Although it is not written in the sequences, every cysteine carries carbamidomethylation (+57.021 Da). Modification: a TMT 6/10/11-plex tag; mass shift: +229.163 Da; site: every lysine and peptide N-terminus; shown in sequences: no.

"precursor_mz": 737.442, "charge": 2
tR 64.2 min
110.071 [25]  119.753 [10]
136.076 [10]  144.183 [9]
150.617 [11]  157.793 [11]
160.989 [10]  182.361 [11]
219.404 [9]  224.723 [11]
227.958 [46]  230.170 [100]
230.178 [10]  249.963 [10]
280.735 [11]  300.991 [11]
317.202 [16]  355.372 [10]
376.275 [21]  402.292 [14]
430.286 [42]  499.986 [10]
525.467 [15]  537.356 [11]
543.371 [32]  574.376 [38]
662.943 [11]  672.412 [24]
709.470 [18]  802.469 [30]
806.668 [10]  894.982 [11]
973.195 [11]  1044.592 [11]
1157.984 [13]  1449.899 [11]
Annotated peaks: whole tag 230.170 | b2 430.286 | y3 574.376 | b3 543.371 | y5 802.469 | b4 672.412 | y1 376.275 | b1 317.202 | a2 402.292 | y7 1044.592
Candidates, best first:
- SLLEPMPTK 0.99
Modifications: only the fixed ones; Elemental formula: C61[13C]8H118N12[15N]2O18S; Theoretical neutral mass: 1472.8678 Da; Observed mass: 1472.869 Da; Order not fixed by the main ion series: P5-M6, P7-T8

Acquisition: Organism: Drosophila melanogaster. The sample: material: embryos; time: 18-24 h after egg laying; extract: anti-HA immunoprecipitation; mixed conditions: BRWD3-HA IP and Oregon-R control IP, 3 replicates each. Protease for the digest: trypsin. Fragment spectra were generated by HCD and measured on Orbitrap Fusion.